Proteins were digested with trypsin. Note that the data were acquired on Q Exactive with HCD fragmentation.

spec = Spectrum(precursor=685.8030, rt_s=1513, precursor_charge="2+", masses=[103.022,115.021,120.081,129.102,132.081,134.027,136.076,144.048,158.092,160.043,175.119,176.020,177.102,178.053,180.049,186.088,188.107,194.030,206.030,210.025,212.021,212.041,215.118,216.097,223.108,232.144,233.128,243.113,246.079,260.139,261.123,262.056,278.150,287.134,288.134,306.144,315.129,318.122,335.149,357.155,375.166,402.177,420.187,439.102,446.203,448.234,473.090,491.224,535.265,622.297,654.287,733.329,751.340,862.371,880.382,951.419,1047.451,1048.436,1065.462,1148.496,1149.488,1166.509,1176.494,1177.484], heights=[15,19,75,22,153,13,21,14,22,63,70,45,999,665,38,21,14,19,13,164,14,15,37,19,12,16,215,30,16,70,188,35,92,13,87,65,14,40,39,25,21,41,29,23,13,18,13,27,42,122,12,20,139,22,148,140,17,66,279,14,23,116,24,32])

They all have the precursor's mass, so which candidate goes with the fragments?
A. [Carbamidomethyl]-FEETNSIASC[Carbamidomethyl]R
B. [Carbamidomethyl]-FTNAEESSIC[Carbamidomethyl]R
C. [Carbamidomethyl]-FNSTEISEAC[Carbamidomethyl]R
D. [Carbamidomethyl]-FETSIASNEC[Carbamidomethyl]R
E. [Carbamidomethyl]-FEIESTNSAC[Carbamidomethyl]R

Candidate B: [Carbamidomethyl]-FTNAEESSIC[Carbamidomethyl]R. b and y ions with a match: 3 for A, 13 for B, 3 for C, 3 for D and 3 for E.

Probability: 85%
Identified fragments: imm(F) (120.081); y1-NH3 (158.092); y1 (175.119); a1 (177.102); internal NA (186.088); internal TN (216.097); a2 (278.150); internal TNA (287.134); b2-H2O (288.134); b2 (306.144); internal NAE (315.129); y2-NH3 (318.122); y2 (335.149); b3-H2O (402.177); b3 (420.187); y3 (448.234); b4 (491.224); y4 (535.265); y5 (622.297); y6-H2O (733.329); y6 (751.340); y7-H2O (862.371); y7 (880.382); y8 (951.419); y9-H2O (1047.451); y9-NH3 (1048.436); y9 (1065.462); y10-H2O (1148.496); y10-NH3 (1149.488); y10 (1166.509)